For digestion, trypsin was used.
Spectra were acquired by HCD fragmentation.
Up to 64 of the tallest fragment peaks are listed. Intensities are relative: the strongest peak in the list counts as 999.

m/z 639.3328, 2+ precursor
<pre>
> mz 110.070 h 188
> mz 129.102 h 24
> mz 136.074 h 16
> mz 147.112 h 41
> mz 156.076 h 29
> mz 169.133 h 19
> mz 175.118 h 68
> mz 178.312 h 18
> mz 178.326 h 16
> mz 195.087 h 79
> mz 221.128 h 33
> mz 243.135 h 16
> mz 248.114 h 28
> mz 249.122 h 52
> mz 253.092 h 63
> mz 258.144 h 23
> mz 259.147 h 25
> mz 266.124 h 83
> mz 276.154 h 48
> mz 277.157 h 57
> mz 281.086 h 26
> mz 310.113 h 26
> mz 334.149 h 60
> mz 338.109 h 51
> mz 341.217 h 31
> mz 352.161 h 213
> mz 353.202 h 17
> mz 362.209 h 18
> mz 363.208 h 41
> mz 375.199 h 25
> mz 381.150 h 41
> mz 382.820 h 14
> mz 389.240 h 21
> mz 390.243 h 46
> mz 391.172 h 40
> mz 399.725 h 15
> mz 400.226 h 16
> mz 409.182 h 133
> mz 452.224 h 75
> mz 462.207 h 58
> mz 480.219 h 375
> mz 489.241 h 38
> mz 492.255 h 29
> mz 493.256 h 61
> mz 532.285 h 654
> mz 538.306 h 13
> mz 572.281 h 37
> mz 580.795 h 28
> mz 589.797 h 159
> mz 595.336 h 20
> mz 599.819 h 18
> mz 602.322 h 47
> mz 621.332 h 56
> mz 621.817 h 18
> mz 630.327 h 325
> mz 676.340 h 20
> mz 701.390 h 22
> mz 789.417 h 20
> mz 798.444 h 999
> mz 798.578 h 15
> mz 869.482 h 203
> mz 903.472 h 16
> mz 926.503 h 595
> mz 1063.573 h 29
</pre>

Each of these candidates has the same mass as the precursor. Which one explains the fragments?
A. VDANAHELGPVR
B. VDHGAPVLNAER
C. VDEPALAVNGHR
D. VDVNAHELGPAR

B, VDHGAPVLNAER. Matching b and y ions: 4 for A, 18 for B, 4 for C and 5 for D.

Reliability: 99%
Matched peaks: 798.44 (y7), 532.29 (y10^2), 926.50 (y9), 480.22 (b5), 630.33 (p-H2O^2), 352.16 (b3), 869.48 (y8), 110.07 (imm(H)), 589.80 (y11^2), 409.18 (b4), 266.12 (HGA internal), 195.09 (HG internal), 452.22 (a5), 175.12 (y1), 253.09 (DH internal), 334.15 (b3-H2O), 462.21 (b5-H2O), 602.32 (y5), 381.15 (DHGA internal), 391.17 (b4-H2O), 489.24 (y4), 1063.57 (y10), 580.80 (y11-H2O^2), 310.11 (DHG internal), 375.20 (y3), 701.39 (y6), 676.34 (b7), 789.42 (b8), 903.47 (b9), 399.73 (y7^2)